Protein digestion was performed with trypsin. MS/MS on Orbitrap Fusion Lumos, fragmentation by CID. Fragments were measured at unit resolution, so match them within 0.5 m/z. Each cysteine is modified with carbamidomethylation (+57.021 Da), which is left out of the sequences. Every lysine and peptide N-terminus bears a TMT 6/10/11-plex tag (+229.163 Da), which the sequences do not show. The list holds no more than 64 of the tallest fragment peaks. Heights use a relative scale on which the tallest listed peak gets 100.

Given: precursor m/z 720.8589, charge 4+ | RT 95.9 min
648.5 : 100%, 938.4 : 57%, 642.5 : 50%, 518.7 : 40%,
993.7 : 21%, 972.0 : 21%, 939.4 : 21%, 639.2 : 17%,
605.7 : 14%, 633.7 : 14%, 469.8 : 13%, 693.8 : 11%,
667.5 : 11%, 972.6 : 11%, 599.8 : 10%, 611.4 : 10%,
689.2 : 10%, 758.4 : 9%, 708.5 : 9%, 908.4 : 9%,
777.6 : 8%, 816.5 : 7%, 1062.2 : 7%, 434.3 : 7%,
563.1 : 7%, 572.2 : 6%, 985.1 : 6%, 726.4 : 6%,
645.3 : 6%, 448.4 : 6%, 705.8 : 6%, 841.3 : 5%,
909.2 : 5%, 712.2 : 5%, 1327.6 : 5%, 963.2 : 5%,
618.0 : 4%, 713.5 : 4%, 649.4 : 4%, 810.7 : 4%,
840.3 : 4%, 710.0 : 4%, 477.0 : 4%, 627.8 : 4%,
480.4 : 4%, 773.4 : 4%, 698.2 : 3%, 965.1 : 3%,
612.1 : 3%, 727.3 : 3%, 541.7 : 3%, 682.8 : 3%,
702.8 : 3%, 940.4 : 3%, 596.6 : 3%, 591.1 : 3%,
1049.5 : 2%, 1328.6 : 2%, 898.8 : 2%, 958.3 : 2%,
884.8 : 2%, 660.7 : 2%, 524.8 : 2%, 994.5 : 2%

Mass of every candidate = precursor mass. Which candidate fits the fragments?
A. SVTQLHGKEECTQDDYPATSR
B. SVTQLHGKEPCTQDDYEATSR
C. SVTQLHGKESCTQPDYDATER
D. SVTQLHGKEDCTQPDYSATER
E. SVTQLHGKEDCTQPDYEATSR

Final answer: E, SVTQLHGKEDCTQPDYEATSR.

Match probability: 0.99
Peaks accounted for: y4 (434.3), y6 (726.4), y7 (841.3), y8 (938.4), y8(2+) (469.8), y11 (1327.6), y14(2+) (965.1), y15(2+) (993.7), y16(2+) (1062.2), b4 (645.3), b5 (758.4), b10(2+) (777.6), b10(3+) (518.7), b12(2+) (908.4), b12(3+) (605.7), b13(2+) (972.0), b13(3+) (648.5), b13-H2O(3+) (642.5), y16(3+) or y6-H2O (708.5), y6 13C (727.3), y8 13C (939.4), y11 13C (1328.6)